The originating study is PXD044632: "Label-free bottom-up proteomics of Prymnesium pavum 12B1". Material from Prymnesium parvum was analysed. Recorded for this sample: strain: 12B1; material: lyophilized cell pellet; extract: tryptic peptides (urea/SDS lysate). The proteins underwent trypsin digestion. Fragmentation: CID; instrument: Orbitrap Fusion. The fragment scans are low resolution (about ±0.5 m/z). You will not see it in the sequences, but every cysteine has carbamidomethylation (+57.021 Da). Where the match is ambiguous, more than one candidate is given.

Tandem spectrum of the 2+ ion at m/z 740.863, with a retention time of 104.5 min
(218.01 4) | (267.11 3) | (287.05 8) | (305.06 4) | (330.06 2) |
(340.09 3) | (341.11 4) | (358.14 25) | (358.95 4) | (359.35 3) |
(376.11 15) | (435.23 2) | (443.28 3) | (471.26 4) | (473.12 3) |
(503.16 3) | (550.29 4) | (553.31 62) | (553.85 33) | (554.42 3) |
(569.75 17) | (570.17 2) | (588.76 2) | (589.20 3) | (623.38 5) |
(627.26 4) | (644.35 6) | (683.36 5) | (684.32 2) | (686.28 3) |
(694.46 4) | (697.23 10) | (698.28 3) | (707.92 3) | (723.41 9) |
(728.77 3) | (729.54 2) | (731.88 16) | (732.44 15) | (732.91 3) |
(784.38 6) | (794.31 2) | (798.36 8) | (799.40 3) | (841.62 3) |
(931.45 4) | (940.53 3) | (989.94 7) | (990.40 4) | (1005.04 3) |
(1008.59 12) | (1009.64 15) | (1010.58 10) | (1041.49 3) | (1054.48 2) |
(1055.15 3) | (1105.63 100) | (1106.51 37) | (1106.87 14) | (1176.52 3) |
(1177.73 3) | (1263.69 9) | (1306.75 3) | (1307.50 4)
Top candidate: GCSAPPLTFDFIR [0.99]
Molecular formula: C67H101N17O19S | Monoisotopic mass: 1479.7180 Da | Intensity explained: 62% | Bonds covered: 10 of 12 | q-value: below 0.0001 | Organism: Prymnesium parvum | Precursor neutral mass: 1479.711 Da
Fragment matches:
(218.01 4) = b2 | (267.11 3) = ? | (287.05 8) = b3-H2O | (305.06 4) = b3 | (330.06 2) = ? |
(340.09 3) = ? | (341.11 4) = ? | (358.14 25) = b4-H2O | (358.95 4) = b4-H2O M+1 | (359.35 3) = ? |
(376.11 15) = b4 | (435.23 2) = y3 | (443.28 3) = ? | (471.26 4) = ? | (473.12 3) = b5 |
(503.16 3) = ? | (550.29 4) = y4 | (553.31 62) = y9^2 | (553.85 33) = ? | (554.42 3) = ? |
(569.75 17) = ? | (570.17 2) = b6 | (588.76 2) = ? | (589.20 3) = ? | (623.38 5) = ? |
(627.26 4) = ? | (644.35 6) = ? | (683.36 5) = b7 | (684.32 2) = b7 M+1 | (686.28 3) = ? |
(694.46 4) = ? | (697.23 10) = y5 | (698.28 3) = y5 M+1 | (707.92 3) = ? | (723.41 9) = ? |
(728.77 3) = ? | (729.54 2) = ? | (731.88 16) = parent-H2O^2 | (732.44 15) = ? | (732.91 3) = ? |
(784.38 6) = b8 | (794.31 2) = ? | (798.36 8) = y6 | (799.40 3) = y6 M+1 | (841.62 3) = ? |
(931.45 4) = b9 | (940.53 3) = ? | (989.94 7) = ? | (990.40 4) = ? | (1005.04 3) = ? |
(1008.59 12) = y8 | (1009.64 15) = ? | (1010.58 10) = ? | (1041.49 3) = ? | (1054.48 2) = ? |
(1055.15 3) = ? | (1105.63 100) = y9 | (1106.51 37) = y9 M+1 | (1106.87 14) = ? | (1176.52 3) = ? |
(1177.73 3) = ? | (1263.69 9) = y11 | (1306.75 3) = b12 | (1307.50 4) = ?